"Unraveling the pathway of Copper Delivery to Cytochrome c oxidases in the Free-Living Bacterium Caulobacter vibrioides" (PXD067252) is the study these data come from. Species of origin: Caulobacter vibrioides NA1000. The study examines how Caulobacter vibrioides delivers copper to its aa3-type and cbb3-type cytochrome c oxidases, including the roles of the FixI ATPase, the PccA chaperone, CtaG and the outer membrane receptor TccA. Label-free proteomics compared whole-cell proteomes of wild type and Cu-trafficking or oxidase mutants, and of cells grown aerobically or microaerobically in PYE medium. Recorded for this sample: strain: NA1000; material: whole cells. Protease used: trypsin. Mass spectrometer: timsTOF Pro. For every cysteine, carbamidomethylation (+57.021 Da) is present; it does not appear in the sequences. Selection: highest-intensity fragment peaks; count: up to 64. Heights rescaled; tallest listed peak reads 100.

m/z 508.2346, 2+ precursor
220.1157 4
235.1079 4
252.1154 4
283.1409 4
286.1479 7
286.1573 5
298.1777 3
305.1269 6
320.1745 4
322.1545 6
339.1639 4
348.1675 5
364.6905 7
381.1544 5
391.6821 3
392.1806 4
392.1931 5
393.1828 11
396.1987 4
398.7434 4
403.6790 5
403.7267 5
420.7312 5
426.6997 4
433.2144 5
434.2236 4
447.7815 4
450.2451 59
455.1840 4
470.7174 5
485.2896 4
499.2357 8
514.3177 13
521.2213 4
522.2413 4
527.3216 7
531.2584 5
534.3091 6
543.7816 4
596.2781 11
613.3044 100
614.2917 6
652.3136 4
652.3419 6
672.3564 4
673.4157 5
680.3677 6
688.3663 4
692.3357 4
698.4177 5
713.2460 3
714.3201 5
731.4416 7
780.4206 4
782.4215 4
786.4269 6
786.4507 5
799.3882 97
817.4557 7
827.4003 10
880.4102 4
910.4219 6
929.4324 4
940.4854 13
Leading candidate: SEWYFQR
Conf.: almost certain, 98%
Mods: none
Calculated monoisotopic mass: 1014.4559 Da
Organism: Caulobacter vibrioides
Measured neutral mass: 1014.455 Da
Fragment annotation: 450.25 [y3], 613.30 [y4], 799.39 [y5], 286.15 [y2-17], 433.21 [y3-17], 596.28 [y4-17], 391.68 [y5-17^2+], 910.42 [y6-18], 499.24 [precursor-18^2+]